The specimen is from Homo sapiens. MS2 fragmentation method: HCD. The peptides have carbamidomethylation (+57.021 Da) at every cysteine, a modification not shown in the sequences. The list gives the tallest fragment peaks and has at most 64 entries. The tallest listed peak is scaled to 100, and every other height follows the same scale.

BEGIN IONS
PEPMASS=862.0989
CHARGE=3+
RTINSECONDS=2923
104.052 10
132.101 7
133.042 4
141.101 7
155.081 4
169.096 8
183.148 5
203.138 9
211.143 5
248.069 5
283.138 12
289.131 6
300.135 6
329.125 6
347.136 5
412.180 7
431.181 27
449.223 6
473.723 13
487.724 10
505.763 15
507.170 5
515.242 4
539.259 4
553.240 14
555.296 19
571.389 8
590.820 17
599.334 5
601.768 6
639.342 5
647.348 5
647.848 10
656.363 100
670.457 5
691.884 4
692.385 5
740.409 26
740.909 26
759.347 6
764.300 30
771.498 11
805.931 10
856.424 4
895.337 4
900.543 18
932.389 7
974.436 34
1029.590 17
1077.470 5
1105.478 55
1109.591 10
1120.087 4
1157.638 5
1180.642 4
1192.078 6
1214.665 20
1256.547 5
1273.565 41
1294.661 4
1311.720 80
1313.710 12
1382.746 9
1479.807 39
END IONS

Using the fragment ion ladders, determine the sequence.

The precursor, m/z 862.0989 with charge state 3+, has neutral mass 2583.275 Da.

y series, read from the C-terminus, beginning at water plus a proton (19.018):
y1 132.101: +113.083 = L/I
y2 203.138: +71.037 = A
y 571.389: +368.251 = an unread stretch
y 670.457: +99.068 = V
y 771.498: +101.041 = T
y 900.543: +129.045 = E
y 1029.590: +129.047 = E
y 1157.638: +128.048 = Q
y 1214.665: +57.027 = G
y 1311.720: +97.055 = P
y 1382.746: +71.026 = A
y 1479.807: +97.061 = P
Delta (MH+ - last y): 1104.48 = an unread stretch

b series, read from the N-terminus, starting from a proton (1.007):
b2 248.069: +247.062 = a gap that may be C(+57.02) + S (this step gives no order)
b3 347.136: +99.067 = V
b4 507.170: +160.034 = C(+57.02)
b6 764.300: +257.130 = a gap that may be A + W, or E + K, or R + T (this step gives no order)
b8 974.436: +210.136 = a gap that may be L/I + P (this step gives no order)
b9 1105.478: +131.042 = M
b11 1273.565: +168.087 = a gap that may be A + P (this step gives no order)

Together the steps give (247.062 Da)VC(257.130 Da)(210.136 Da)MPAPGQEETV(368.251 Da)AL, with each open stretch written as its mass. L = Leu or Ile.

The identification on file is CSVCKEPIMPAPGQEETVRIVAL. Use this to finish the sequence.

- C(+57.02)S: calculated 247.063, observed 247.062
- KE: calculated 257.138, observed 257.130
- PI: calculated 210.137, observed 210.136
- RIV: calculated 368.254, observed 368.251
Calculated mass 2583.286 Da; observed 2583.275 Da.

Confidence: 99%
Matched peaks:
M immonium 104.05
y1 132.10
a1 133.04
PA-CO internal 141.10
PG internal 155.08
PA internal 169.10
PI-CO internal 183.15
y2 203.14
PI internal 211.14
b2 248.07
PGQ internal 283.14
CK internal 289.13
MPA internal 300.14
b3-H2O 329.13
b3 347.14
PGQE internal 412.18
b7^2+ 431.18
b8^2+ 487.72
b4 507.17
b9^2+ 553.24
y5 571.39
b10^2+ 601.77
y12-NH3^2+ 647.85
y12^2+ 656.36
y6 670.46
y13^2+ 691.88
y13^2+ isotope 692.39
y14^2+ 740.41
y14^2+ isotope 740.91
b6 764.30
y7 771.50
y15^2+ 805.93
precursor-NH3^3+ 856.42
y8 900.54
b8 974.44
y9 1029.59
b9 1105.48
y10 1157.64
y11 1214.67
b11-NH3 1256.55
b11 1273.57
y12 1311.72
y13 1382.75
y14 1479.81